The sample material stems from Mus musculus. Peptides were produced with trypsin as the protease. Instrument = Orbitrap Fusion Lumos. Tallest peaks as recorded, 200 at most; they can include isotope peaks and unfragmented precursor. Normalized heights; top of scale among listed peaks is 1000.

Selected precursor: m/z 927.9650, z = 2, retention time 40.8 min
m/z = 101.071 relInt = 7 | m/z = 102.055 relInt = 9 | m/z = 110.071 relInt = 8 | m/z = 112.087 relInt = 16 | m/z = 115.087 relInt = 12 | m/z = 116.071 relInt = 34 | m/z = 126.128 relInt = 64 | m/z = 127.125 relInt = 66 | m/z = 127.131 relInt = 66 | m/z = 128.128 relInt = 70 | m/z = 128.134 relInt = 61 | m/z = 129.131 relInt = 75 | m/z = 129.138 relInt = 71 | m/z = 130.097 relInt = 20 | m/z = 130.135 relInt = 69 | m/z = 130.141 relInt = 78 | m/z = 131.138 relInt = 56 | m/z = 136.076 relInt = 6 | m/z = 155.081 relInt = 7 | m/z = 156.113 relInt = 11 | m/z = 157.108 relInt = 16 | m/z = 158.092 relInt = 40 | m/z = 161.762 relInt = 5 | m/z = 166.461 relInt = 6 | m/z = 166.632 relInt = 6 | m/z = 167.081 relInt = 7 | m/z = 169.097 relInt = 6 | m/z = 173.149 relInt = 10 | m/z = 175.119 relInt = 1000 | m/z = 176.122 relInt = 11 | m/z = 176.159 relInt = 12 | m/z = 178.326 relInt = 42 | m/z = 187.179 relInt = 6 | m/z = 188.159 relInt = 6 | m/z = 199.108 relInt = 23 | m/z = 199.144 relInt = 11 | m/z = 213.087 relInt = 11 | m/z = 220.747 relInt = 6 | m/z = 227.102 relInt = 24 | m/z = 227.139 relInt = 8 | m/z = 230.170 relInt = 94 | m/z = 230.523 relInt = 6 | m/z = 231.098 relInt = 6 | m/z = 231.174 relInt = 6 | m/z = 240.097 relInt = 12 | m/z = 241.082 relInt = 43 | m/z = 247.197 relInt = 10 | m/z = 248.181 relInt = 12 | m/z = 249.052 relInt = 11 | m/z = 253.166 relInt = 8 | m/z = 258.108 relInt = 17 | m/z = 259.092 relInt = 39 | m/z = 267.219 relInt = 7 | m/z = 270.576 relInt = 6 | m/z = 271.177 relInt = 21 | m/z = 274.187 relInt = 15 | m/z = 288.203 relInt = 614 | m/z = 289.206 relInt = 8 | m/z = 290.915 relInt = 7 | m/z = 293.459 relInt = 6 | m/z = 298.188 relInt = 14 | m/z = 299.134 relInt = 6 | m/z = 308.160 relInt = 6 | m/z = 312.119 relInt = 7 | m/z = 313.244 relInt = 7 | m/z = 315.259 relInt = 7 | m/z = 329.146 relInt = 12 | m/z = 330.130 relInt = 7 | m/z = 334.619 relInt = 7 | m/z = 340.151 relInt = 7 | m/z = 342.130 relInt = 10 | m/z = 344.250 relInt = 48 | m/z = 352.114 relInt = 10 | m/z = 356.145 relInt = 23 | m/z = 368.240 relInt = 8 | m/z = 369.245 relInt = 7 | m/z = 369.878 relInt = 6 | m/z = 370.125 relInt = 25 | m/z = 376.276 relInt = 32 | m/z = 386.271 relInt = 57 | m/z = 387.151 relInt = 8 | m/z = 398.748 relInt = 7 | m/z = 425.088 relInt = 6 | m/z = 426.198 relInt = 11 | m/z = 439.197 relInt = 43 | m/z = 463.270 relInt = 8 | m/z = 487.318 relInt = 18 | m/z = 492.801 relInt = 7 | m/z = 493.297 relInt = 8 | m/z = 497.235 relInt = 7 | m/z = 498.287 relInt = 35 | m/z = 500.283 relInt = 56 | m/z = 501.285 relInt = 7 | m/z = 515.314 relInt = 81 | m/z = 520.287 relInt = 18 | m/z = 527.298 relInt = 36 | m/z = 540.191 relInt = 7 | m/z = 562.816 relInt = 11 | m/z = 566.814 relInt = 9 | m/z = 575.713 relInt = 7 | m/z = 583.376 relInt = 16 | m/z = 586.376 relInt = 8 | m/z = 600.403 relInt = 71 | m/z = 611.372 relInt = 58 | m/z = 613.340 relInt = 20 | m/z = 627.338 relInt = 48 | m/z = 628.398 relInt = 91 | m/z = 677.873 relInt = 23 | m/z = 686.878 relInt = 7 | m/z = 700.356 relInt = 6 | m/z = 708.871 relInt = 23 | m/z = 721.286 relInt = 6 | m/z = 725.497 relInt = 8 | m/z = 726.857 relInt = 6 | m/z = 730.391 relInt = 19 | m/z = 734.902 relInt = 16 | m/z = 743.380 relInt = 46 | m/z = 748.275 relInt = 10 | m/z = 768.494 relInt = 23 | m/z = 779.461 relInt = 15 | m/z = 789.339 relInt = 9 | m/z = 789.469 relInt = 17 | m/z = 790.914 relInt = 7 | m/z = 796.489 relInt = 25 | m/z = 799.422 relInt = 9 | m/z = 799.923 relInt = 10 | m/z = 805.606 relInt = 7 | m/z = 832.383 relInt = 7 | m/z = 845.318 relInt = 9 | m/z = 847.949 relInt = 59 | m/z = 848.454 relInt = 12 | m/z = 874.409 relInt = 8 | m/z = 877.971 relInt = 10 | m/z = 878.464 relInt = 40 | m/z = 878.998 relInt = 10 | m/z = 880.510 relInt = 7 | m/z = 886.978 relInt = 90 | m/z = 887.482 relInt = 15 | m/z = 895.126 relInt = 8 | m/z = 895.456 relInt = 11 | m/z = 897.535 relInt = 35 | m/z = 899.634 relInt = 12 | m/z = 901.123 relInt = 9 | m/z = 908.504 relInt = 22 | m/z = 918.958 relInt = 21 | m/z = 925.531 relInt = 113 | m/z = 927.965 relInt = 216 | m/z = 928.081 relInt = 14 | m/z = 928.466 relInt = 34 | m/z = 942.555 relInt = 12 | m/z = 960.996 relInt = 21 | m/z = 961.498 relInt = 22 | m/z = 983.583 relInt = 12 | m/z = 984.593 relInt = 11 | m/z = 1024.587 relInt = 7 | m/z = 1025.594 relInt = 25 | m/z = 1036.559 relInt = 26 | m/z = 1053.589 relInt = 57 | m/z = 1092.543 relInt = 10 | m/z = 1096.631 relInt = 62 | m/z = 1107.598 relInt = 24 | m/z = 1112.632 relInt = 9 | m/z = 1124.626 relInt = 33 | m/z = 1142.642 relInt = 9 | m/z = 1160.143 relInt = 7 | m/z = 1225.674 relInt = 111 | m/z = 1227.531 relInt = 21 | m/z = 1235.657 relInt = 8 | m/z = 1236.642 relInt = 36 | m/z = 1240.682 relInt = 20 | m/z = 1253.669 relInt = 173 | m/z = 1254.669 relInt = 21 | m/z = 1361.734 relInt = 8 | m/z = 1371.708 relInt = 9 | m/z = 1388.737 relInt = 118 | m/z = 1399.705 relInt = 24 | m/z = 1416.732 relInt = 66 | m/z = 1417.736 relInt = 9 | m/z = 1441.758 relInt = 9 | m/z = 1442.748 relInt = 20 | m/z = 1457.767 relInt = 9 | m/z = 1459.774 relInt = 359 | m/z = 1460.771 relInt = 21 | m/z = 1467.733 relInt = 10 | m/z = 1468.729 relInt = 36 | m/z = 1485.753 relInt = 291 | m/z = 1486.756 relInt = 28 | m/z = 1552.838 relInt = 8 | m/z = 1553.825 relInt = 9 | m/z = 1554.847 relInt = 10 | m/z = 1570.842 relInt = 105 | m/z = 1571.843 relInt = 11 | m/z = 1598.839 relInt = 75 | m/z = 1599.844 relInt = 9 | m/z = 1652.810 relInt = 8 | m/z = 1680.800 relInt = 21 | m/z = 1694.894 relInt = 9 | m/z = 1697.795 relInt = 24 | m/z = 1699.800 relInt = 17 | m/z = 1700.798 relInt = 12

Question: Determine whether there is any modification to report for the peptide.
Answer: Yes, the peptide bears a TMT 6/10/11-plex tag on the N-terminus and trioxidation on C11.

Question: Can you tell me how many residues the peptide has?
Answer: A total of 13 residues.

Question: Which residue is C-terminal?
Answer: Arginine, R.

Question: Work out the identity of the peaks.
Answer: y1 +R 175.12 | y2 +I 288.20 | y3 +C[+47.9847] 439.20 | y10 1227.53 | b1 +[+229.1629]-R 386.27 | b2 +E 515.31 | b3 +L 628.40 | b5 +PA 796.49 | b6 +E 925.53 | b6^2 463.27 | b7 +Q 1053.59 | b7^2 527.30 | b8 +A 1124.63 | b8^2 562.82 | b9 +E 1253.67 | b9^2 627.34 | b10 +Y 1416.73 | b10^2 708.87 | b12 +C[+47.9847]I 1680.80 | y1-H2O 157.11 | y1-NH3 158.09 | y2-NH3 271.18 | b2-NH3 498.29 | b3-NH3 611.37 | b5-NH3 779.46 | b6-NH3 908.50 | b7-NH3 1036.56 | b8-NH3 1107.60 | b9-H2O 1235.66 | b9-NH3 1236.64 | b10-NH3 1399.71 | b10-NH3^2 700.36 | a2 487.32 | a3 600.40 | a5 768.49 | a6 897.54 | a7 1025.59 | a8 1096.63 | a9 1225.67 | a10 1388.74 | a12 1652.81 | precursor-H2O^2 918.96 | precursor^2 927.97 | internal-PA 169.10 | internal-EQ-H2O 240.10 | internal-EQ 258.11 | internal-AEQ 329.15 | internal-PAEQ 426.20 | internal-PAEQA 497.24 | immonium Q 101.07 | immonium E 102.06 | immonium R-NH3 112.09 | immonium Y 136.08 | whole tag 230.17 | tag reporter 126.13 | tag reporter 127.13 | tag reporter 127.13 | tag reporter 128.13 | tag reporter 128.13 | tag reporter 129.13 | tag reporter 129.14 | tag reporter 130.14 | tag reporter 130.14 | tag reporter 131.14 | y1 13C 176.12 | whole tag 13C 231.17 | y2 13C 289.21 | precursor^2 13C 928.47 | b9 13C 1254.67 | b10 13C 1417.74

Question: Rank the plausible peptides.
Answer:
1. [+229.1629]-RELPAEQAEYC[+47.9847]IR	90%

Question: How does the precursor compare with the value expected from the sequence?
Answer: The deviation from the calculated m/z of 927.9645 is +0.5 ppm.